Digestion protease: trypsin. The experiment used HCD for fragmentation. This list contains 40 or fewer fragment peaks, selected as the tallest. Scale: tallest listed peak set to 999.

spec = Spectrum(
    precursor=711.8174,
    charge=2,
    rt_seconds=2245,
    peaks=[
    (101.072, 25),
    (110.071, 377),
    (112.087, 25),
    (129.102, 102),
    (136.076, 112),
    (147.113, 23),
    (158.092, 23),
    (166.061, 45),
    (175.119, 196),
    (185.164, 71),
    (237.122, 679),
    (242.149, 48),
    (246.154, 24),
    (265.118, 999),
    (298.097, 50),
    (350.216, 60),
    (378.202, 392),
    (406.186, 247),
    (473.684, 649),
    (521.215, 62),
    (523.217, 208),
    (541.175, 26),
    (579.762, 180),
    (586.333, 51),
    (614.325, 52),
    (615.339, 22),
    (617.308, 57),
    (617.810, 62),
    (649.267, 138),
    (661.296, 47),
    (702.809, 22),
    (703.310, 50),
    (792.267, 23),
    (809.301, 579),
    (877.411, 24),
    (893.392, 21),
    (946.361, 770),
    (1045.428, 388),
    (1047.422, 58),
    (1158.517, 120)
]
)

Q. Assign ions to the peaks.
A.
175.119	y1
246.154	y2
406.186	y3
521.215	y4
649.267	y5
809.301	y6
946.361	y7
473.684	y7++
1045.428	y8
523.217	y8++
1158.517	y9
579.762	y9++
661.296	y10++
265.118	b2
378.202	b3
614.325	b5
158.092	y1-NH3
792.267	y6-NH3
237.122	a2
586.333	a5
702.809	precursor-H2O++
703.310	precursor-NH3++
298.097	int HC(+57.02)
350.216	int IVH
101.072	immonium Q
110.071	immonium H
112.087	immonium R-NH3
136.076	immonium Y

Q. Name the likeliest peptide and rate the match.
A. TYIVHC(+57.02)QDC(+57.02)AR
Estimated confidence: near certain